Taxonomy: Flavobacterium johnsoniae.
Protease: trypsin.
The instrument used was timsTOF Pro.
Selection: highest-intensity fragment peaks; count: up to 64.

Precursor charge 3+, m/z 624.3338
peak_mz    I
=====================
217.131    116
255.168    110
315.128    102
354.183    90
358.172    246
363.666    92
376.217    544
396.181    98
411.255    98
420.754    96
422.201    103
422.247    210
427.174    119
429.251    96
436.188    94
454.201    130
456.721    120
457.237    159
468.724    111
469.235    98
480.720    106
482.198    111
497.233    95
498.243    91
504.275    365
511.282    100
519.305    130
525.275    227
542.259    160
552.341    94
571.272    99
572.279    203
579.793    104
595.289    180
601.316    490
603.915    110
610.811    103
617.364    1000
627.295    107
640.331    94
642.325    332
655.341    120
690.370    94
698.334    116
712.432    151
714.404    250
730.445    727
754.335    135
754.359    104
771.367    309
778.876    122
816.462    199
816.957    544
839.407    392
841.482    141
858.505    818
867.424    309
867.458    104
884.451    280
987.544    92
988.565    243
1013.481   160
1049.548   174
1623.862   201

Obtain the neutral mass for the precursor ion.
Taking the proton mass 1.00728 off the m/z and then multiplying by 3 gives 1869.980 Da.

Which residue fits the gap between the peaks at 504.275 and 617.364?
The peaks are 113.089 apart, matching leucine or isoleucine (L/I) with residue mass 113.084.

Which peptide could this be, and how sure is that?
TQQVNAELEQLIQTAGK
Assignment confidence: 0.99
Runners-up: n/a

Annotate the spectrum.
NAE internal 315.128
b(3) 358.172
y(4) 376.217
y(8)-H2O++ 420.754
b(4) 457.237
y(5) 504.275
b(5) 571.272
y(6) 617.364
b(6) 642.325
y(7)-H2O 712.432
y(7) 730.445
b(7)-NH3 754.335
b(7) 771.367
y(8)-NH3 841.482
y(8) 858.505
b(8)-NH3 867.424
b(8) 884.451
y(9) 987.544
b(9) 1013.481
y(15)-H2O 1623.862

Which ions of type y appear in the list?
y4, y5, y6, y7, y8 and y9.

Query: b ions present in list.
b3, b4, b5, b6, b7, b8 and b9.

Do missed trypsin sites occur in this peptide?
No missed cleavages.

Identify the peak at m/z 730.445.
The m/z 730.445 peak is y(7), meaning the last 7 residues (LIQTAGK), charge 1+.